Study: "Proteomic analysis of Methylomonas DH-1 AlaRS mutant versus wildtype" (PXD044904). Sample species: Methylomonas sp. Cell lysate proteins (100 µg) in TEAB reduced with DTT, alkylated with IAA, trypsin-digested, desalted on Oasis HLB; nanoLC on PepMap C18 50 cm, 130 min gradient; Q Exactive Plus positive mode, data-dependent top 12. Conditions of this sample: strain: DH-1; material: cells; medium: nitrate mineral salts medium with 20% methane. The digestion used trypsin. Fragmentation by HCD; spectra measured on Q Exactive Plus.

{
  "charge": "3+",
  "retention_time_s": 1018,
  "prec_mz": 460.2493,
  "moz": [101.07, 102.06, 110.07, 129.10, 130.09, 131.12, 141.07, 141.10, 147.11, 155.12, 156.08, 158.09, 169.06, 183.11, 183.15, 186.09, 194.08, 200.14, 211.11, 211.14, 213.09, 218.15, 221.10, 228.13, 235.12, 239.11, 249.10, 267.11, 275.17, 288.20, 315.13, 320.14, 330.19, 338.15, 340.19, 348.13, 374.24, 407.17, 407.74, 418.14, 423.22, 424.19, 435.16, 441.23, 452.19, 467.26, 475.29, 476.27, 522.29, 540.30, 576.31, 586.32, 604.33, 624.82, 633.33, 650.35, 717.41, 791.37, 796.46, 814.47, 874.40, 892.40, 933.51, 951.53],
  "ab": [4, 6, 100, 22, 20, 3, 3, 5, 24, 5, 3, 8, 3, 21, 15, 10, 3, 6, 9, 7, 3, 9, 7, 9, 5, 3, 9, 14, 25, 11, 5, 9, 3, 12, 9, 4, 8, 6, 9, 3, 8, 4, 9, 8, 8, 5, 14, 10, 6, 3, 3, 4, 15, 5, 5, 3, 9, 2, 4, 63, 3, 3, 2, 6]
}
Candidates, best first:
1. LNAEHPIETVGAK	99%
Modifications: none
Monoisotopic mass: 1377.7252 Da
Share of listed intensity explained: 81%
Cleavages seen: 11 of 12
Protein: Ketol-acid reductoisomerase (NADP(+)) (ilvC, A0A177MXR0)
Residues: 307-319
Measured neutral mass: 1377.726 Da
Peak labels:
* 102.06 = Imm-E
* 110.07 = Imm-H
* 129.10 = y1-H2O
* 130.09 = y1-NH3
* 147.11 = y1
* 158.09 = int. NA-CO
* 183.15 = int. PI-CO
* 186.09 = int. NA
* 200.14 = a2
* 211.11 = b2-NH3
* 211.14 = int. PI
* 218.15 = y2
* 228.13 = b2
* 235.12 = int. HP
* 239.11 = int. EH-CO
* 249.10 = int. EH-H2O
* 267.11 = int. EH
* 275.17 = y3
* 315.13 = int. NAE
* 320.14 = int. AEH-H2O
* 338.15 = int. AEH
* 340.19 = int. PIE
* 374.24 = y4
* 407.74 = y8²⁺
* 441.23 = int. PIET
* 452.19 = int. NAEH
* 467.26 = y9-H2O²⁺
* 475.29 = y5
* 476.27 = y9²⁺
* 540.30 = int. PIETV
* 576.31 = y11²⁺
* 586.32 = y6-H2O
* 604.33 = y6
* 624.82 = y12-NH3²⁺
* 633.33 = y12²⁺
* 717.41 = y7
* 796.46 = y8-H2O
* 814.47 = y8
* 933.51 = y9-H2O
* 951.53 = y9